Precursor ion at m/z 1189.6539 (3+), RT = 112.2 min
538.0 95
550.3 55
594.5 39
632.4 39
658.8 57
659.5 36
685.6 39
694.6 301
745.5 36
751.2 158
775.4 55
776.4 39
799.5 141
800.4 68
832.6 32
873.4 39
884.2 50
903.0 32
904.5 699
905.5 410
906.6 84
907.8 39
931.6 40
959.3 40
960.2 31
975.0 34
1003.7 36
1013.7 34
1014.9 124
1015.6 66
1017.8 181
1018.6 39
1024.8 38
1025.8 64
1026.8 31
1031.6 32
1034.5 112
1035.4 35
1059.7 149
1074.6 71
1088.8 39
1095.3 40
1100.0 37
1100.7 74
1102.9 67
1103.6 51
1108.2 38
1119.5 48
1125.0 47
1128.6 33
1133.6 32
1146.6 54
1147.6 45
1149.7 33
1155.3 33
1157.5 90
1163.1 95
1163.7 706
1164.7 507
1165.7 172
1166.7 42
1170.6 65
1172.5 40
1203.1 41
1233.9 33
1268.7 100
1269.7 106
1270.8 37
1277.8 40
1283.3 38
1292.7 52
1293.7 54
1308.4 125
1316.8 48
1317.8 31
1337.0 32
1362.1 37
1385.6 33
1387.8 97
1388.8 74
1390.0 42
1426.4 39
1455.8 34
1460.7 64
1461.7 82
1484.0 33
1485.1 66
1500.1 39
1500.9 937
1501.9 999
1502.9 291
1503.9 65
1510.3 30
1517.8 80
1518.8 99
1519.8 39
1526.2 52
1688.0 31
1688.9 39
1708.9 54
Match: (tmtpro)-VLDLSGNALEALPPGQGLGPAEPPGLPQLQSLN (0.90)
Matched intensity: 46%
Bond coverage: 14 of 32
Organism: Homo sapiens
Residues whose order the peaks leave open: V1-D3, G6-N7, L9-E10, P13-Q16, G17-L18, P20-A21, P23-L26, P27-N33
Annotated peaks: b8++ (538.0) | b3+ (632.4) | b11++ (694.6) | b4+ (745.5) | b12++ (751.2) | y7+ (799.5) | y7+ iso1 (800.4) | b5+ (832.6) | b7+ (1003.7) | b8+ (1074.6) | y11+ (1163.7) | y11+ iso1 (1164.7) | y12+ (1292.7) | b10+ (1316.8) | b10+ iso1 (1317.8) | b11+ (1387.8) | b11+ iso1 (1388.8) | y14+ (1460.7) | b12+ (1500.9) | b12+ iso1 (1501.9) | y15+ (1517.8) | y17+ (1688.0) | y17+ iso1 (1688.9)

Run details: This sample is of Homo sapiens origin. Recorded for this sample: material: retina (macular punch inferior to fovea); mixed in multiplex: post-mortem interval 12 h and 18 h, 7 donors; fraction: high pH fraction 29% acetonitrile. Peptides were produced with trypsin as the protease. The instrument in this experiment was Orbitrap Eclipse; ions were fragmented by CID. Fragment tolerance: 0.5 m/z.